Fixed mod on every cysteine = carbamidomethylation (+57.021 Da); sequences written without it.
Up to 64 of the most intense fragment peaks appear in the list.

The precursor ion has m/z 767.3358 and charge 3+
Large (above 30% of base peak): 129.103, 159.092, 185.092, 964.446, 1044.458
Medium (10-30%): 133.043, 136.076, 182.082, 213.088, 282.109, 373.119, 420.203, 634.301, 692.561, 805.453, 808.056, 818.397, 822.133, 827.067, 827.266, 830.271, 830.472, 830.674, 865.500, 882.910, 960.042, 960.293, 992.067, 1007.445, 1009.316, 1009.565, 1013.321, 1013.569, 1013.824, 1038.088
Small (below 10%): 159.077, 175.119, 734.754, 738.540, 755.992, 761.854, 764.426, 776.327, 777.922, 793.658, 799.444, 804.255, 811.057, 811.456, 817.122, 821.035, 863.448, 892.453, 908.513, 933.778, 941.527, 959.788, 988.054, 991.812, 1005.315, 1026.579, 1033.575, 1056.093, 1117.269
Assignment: DPCYELDRIMCNVVDNMR
Chance of being right: 0.99
Formula: C93H150N28O32S4
Precursor error: +0.1 ppm
Explained intensity: 31%
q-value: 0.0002
Source protein: Mediator of RNA polymerase II transcription subunit 7 (LOC113508417, A0A7E5X246)
Position in protein: 203-220
Species: Trichoplusia ni
Observed mass: 2298.986 Da
Order not fixed by the main ion series: D1-P2, D7-M10, C11-V13, V14-D15, N16-M17
Marked peaks: 133.043 [imm C(cam)], 136.076 [imm Y], 175.119 [y1], 185.092 [a2], 213.088 [b2], 373.119 [b3], 420.203 [y3], 634.301 [y5], 761.854 [y12^2+], 818.397 [y13^2+], 882.910 [y14^2+], 964.446 [y15^2+], 1007.445 [y8], 1044.458 [y16^2+]

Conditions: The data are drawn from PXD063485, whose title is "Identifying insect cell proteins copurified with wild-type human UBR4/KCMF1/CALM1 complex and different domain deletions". The biological material was derived from Trichoplusia ni. Recorded for this sample: strain: High Five cells; material: purified recombinant human UBR4/KCMF1/CALM1 complex with copurified insect proteins; extract: HisTrap affinity and size-exclusion purification. enzyme=Asp-N. Mass spectrometer: Orbitrap Exploris 480. Fragmentation method: HCD.